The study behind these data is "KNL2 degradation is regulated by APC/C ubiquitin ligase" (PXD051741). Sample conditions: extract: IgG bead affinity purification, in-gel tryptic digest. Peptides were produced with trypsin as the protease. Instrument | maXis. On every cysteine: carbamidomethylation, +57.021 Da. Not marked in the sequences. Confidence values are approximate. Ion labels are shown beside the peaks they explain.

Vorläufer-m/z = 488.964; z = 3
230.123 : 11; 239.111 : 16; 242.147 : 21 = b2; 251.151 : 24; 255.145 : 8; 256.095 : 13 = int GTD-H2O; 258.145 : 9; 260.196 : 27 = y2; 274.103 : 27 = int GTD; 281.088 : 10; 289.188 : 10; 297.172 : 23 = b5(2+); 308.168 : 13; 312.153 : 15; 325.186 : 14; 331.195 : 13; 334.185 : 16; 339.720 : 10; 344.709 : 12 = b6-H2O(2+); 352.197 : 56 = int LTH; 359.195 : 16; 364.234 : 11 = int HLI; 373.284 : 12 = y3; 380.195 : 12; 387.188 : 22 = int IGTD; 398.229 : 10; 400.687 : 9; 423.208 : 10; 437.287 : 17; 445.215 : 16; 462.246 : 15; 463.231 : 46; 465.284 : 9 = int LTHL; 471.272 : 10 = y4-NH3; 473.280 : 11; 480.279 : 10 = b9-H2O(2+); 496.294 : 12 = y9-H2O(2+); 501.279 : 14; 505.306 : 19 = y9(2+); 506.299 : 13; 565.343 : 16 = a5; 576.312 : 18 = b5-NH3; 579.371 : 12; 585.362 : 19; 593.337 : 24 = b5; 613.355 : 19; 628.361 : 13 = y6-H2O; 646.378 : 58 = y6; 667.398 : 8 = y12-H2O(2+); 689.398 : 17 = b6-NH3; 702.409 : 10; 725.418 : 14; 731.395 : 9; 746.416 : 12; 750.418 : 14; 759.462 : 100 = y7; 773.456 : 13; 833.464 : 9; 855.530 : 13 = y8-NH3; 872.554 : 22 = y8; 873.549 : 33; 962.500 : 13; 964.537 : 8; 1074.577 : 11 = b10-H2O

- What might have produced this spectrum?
  LQLTHLIGTDLLK
P(correct): 99%

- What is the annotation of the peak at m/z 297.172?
  m/z 297.172: b5(2+), the first 5 residues (LQLTH), charge 2+.

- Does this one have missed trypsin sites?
  Zero.